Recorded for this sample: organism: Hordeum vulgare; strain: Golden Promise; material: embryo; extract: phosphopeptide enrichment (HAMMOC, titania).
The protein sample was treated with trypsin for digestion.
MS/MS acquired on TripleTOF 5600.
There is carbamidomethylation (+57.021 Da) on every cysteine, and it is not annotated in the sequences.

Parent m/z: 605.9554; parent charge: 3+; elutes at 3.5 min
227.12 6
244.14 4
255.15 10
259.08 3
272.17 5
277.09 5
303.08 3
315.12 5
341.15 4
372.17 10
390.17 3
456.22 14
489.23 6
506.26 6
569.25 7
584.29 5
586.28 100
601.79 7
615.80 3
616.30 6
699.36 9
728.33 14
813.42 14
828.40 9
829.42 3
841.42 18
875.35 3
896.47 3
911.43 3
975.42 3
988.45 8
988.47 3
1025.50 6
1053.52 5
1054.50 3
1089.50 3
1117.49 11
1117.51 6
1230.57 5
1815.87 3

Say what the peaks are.
m/z 272.17: y2
m/z 489.23: y4
m/z 586.28: y5
m/z 699.36: y6
m/z 828.40: y7
m/z 975.42: y8
m/z 244.14: b2
m/z 456.22: b4
m/z 584.29: b5
m/z 728.33: b7
m/z 841.42: b8
m/z 988.45: b9
m/z 1117.49: b10
m/z 1230.57: b11
m/z 615.80: b11²⁺
m/z 255.15: y2-NH3
m/z 569.25: y5-NH3
m/z 227.12: b2-NH3
m/z 813.42: a8
m/z 1089.50: a10
m/z 277.09: internal M(+15.99)E
m/z 390.17: internal LM(+15.99)E

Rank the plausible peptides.
1. SRPDQSGLM(+15.99)ELPGCPR (0.99)

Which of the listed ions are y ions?
y2, y4, y5, y6, y7 and y8.